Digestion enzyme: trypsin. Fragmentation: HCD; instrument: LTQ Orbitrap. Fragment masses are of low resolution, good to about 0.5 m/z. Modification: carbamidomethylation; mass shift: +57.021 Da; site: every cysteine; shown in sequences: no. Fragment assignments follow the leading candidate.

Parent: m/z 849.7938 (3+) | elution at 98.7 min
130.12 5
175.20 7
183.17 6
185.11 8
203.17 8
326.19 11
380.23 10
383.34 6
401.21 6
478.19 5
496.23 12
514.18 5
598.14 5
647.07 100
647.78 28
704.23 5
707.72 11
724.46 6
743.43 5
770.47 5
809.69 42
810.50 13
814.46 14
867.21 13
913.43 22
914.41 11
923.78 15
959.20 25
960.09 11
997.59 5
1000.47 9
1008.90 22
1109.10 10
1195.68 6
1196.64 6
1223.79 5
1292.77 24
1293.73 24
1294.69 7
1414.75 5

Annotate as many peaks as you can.
913.43,y8
1195.68,y11 +PGK
1292.77,y12 +P
647.07,y12++
704.23,y13++ +D
809.69,y15++ +PI
867.21,y16++ +D
923.78,y17++ +L
959.20,y18++ +A
1008.90,y19++ +V
1109.10,y21++ +SL
1223.79,y23++ +TE
203.17,b2 +TT
185.11,b2-H2O
401.21,b4-H2O
914.41,y8 iso1
1293.73,y12 iso1

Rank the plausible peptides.
1) TTESLVALDPIDPPGKPDVINVTR, probability 0.99

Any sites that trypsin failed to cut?
It has none.

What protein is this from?
Titin isoform X1 (ttn.2, A0AC58GHF7), residues 18963 to 18986.